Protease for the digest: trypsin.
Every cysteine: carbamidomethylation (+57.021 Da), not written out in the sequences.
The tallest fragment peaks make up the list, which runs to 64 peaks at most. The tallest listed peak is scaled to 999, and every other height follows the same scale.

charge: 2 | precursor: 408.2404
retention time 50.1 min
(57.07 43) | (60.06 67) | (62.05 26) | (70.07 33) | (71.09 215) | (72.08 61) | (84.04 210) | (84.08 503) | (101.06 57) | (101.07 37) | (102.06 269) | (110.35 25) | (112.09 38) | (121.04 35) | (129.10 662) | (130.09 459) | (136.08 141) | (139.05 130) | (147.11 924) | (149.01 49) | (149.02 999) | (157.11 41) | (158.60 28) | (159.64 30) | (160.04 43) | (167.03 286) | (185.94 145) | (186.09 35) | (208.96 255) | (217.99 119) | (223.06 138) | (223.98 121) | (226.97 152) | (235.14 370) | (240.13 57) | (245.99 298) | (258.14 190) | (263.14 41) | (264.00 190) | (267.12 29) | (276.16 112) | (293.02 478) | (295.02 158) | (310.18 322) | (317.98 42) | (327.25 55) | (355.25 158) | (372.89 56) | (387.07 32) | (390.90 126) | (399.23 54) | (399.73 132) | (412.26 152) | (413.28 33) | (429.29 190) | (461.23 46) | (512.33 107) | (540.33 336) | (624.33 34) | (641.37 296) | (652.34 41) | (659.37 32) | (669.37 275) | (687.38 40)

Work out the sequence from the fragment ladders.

Converting the precursor at m/z 408.2404 (2+) to neutral mass gives 814.466 Da.

Take water plus a proton (19.018) as the start and read the y series from the C-terminus:
y1 147.11: +128.09 = K
y2 276.16: +129.05 = E
y4 461.23: +185.07 = tentatively A + N, or G + Q, order unknown
y6 659.37: +198.14 = tentatively V + V
End of the y ladder to MH+: 156.10 = R

b series read N-terminus first; origin at a proton (1.007):
b(n) 355.25: +354.24 = an open gap
b(n) 412.26: +57.01 = G
b(n) 540.33: +128.07 = Q
b(n) 669.37: +129.04 = E
Last b -> MH+ - H2O (whole peptide): 128.09 = K

What the steps support is R<198.14>GQEK; they leave the rest open.

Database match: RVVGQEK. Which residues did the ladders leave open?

198.14 = VV (calculated 198.137)
Its calculated mass is 814.466 Da, and the precursor gives 814.466.

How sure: 0.98
Peak labels: imm(V) (72.08); imm(E-H2O) (84.04); imm(K-NH3) (84.08); imm(Q) (101.07); imm(E) (102.06); imm(R-NH3) (112.09); y1-H2O (129.10); y1-NH3 (130.09); y1 (147.11); y2-H2O (258.14); y2 (276.16); a3 (327.25); b3 (355.25); p-H2O++ (399.23); p-NH3++ (399.73); b4 (412.26); y4 (461.23); a5 (512.33); b5 (540.33); a6 (641.37); b6-NH3 (652.34); y6 (659.37); b6 (669.37)